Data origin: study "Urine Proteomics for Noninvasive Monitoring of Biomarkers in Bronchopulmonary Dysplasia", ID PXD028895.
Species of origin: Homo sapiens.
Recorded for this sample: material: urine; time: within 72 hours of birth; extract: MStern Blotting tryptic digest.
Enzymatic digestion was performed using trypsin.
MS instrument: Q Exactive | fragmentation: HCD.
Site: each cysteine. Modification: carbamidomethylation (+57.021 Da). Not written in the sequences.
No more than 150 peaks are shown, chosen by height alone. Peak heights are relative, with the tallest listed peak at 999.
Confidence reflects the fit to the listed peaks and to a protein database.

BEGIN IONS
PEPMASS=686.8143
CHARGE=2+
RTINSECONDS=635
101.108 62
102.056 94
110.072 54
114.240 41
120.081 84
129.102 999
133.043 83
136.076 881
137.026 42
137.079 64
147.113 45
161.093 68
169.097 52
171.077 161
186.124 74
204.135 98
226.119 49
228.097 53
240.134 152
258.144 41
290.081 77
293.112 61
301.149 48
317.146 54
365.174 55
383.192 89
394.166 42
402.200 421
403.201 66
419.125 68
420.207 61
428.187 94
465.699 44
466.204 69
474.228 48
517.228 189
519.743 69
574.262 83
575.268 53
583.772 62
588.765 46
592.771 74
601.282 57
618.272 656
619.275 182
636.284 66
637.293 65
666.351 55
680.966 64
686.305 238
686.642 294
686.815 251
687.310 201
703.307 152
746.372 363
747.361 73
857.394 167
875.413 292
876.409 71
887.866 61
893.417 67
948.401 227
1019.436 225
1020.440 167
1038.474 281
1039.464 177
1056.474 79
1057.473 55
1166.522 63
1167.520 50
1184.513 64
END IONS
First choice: TSGAYEKTDTDGK
Confidence in the match: 99%
Also possible: none
Mods: none
Chemical formula: C56H89N15O25
Precursor mass error: -1.0 ppm
Cleavages seen: 7 of 12
Protein: Protein AMBP (AMBP, P02760)
Position in protein: 94-106
Specificity: one end was not made by the enzyme
Identified fragments:
m/z 101.11: imm. K
m/z 102.06: imm. E
m/z 129.10: y1-H2O
m/z 136.08: imm. Y
m/z 137.08: imm. Y iso1
m/z 147.11: y1
m/z 161.09: a2
m/z 171.08: b2-H2O
m/z 186.12: y2-H2O
m/z 204.14: y2
m/z 228.10: b3-H2O
m/z 240.13: internal EK-H2O
m/z 258.14: internal EK
m/z 293.11: internal YE
m/z 301.15: y3-H2O
m/z 317.15: b4
m/z 402.20: y4-H2O
m/z 403.20: y4-H2O iso1
m/z 420.21: y4
m/z 517.23: y5-H2O
m/z 519.74: y9-H2O++
m/z 583.77: y11-H2O++
m/z 592.77: y11++
m/z 618.27: y6-H2O
m/z 619.28: y6-H2O iso1
m/z 636.28: y6
m/z 686.82: prec++
m/z 687.31: prec++ iso1
m/z 746.37: y7-H2O
m/z 747.36: y7-NH3
m/z 875.41: y8-H2O
m/z 876.41: y8-H2O iso1
m/z 893.42: y8
m/z 1038.47: y9-H2O
m/z 1039.46: y9-NH3
m/z 1056.47: y9
m/z 1057.47: y9 iso1
m/z 1166.52: y11-H2O
m/z 1167.52: y11-H2O iso1